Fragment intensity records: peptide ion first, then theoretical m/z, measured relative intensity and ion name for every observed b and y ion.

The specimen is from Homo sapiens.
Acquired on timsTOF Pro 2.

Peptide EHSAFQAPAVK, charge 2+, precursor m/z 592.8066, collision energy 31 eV
267.109	87	b2
354.141	75	b3
414.271	94	y4
425.178	55	b4
485.308	60	y5
613.367	20	y6
700.305	84	b6
760.435	100	y7
771.342	68	b7
831.472	63	y8
918.504	96	y9
939.432	64	b9

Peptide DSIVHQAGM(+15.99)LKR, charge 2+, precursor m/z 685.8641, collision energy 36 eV
552.278	94	b5
691.392	11	y6
751.373	100	b7
819.451	84	y7
956.509	92	y8

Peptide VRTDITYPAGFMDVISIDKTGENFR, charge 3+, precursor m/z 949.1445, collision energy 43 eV
472.251	81	b4
583.794	67	y10++
622.294	61	y5
723.342	58	y6
849.446	33	b7
886.438	100	y15++
950.467	99	y17++
998.993	57	y18++
1080.525	84	y19++
1166.580	32	y10
1279.664	40	y11
1467.694	44	b13

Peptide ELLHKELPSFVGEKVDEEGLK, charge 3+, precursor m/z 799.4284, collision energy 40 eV
575.304	100	y5
597.830	68	b10++
601.817	69	y11++
621.372	69	b5
647.364	79	b11++
690.330	80	y6
740.396	69	b13++
750.414	26	b6
767.393	89	y14++
789.399	47	y7
823.935	70	y15++
863.499	36	b7
888.457	79	y16++
911.491	70	b16++
917.494	21	y8
1021.034	33	y18++
1046.536	46	y9
1077.576	90	y19++
1103.558	40	y10
1125.586	40	b20++
1194.652	63	b10